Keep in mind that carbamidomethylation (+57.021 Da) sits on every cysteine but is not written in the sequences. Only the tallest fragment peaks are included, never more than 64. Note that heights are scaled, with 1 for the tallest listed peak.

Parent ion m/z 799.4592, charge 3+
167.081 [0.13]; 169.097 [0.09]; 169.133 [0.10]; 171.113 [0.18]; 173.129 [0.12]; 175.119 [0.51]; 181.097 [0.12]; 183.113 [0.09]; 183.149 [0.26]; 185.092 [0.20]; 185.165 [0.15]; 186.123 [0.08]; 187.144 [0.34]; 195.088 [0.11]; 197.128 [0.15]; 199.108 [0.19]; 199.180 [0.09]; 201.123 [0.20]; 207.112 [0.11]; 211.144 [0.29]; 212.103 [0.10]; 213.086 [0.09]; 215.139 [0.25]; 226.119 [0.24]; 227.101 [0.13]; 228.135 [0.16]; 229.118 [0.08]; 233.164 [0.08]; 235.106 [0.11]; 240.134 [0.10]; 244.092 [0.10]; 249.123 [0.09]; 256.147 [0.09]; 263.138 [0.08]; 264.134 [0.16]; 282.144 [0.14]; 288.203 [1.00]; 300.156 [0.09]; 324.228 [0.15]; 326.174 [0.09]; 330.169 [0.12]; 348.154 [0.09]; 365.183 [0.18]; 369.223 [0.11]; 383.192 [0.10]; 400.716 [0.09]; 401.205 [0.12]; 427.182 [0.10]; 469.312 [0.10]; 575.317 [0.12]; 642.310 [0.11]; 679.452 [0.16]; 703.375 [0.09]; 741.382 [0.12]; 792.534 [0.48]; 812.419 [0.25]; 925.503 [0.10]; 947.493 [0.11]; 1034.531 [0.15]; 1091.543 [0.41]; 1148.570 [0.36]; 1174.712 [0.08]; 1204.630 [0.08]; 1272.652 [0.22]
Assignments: 288.203: y2; 175.119: y1; 792.534: b7; 1091.543: y10; 679.452: b6; 1034.531: y9; 324.228: internal-LPI; 282.144: internal-PTT-H2O; 575.317: y5; 401.205: internal-PTTT; 947.493: y8; 469.312: b4; 703.375: y6; 400.716: y7++; 300.156: internal-PTT; 1174.712: b11-H2O; 1204.630: y11
Candidates, best first:
#1 KLNLPILPTTTIGSFPQTADLR | 99%
Modified residues: none; Elemental formula: C109H182N28O32; Precursor neutral mass: 2395.356 Da
Probable co-eluting peptide: GHENATDENGPWVITLDAPSYIAVMQHAR/4 at m/z 798.89, with 195.088: b2; 642.310: y5; 741.382: y6; 812.419: y7; 925.503: y8; 1272.652: y11

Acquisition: The protein sample was treated with trypsin for digestion. Peptide fragmentation: HCD.